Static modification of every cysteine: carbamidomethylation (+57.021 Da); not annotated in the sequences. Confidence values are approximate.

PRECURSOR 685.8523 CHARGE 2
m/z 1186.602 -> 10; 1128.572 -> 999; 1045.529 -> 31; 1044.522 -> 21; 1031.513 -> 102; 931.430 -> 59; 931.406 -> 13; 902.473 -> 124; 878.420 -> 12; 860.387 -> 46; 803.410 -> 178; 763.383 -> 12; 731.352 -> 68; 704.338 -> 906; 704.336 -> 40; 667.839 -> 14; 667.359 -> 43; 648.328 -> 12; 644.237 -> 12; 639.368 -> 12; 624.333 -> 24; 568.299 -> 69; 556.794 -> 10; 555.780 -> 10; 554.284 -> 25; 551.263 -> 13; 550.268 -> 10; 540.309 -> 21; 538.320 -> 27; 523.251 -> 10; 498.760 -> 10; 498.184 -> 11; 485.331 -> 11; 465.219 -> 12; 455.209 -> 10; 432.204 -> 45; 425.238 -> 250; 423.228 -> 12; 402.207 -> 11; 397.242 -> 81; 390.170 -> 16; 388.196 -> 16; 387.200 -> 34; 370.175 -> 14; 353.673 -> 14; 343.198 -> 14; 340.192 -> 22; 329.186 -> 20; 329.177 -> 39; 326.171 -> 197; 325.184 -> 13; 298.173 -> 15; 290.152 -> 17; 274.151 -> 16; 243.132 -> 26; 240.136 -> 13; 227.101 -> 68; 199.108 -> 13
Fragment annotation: [(243.13, "b2"), (290.15, "y2"), (326.17, "internal-PEV"), (340.19, "b3"), (370.18, "y3-NH3"), (387.20, "y3"), (402.21, "y7 2+"), (425.24, "internal-PEVV"), (550.27, "y4"), (555.78, "y10-H2O 2+"), (568.30, "b5"), (667.36, "b6"), (704.34, "y6"), (803.41, "y7"), (902.47, "y8"), (1031.51, "y9"), (1128.57, "y10")]
Shortlist:
1. IEPEVVPGYPDR (99%)
Chemical formula: C62H95N15O20 | Calculated monoisotopic mass: 1369.6878 Da | Precursor mass error: +1.7 ppm | Protein: site-specific DNA-methyltransferase (adenine-specific) (CCNA_00869, A0A0H3C6H9) | Residues: 904-915 | Species: Caulobacter vibrioides | Precursor neutral mass: 1369.690 Da | Order taken from the database: I1-E2, P7-G8, D11-R12
Likely co-fragmented peptide: VSAALAEGLEPCR/2 at m/z 686.85, with b4 329.19, y3 432.20, y6 731.35, y8 931.43, y9 1044.52

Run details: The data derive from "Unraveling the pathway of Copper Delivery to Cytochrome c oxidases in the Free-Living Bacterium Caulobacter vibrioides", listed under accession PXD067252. Sample species: Caulobacter vibrioides NA1000. Cleavage enzyme: trypsin. Instrument: timsTOF Pro.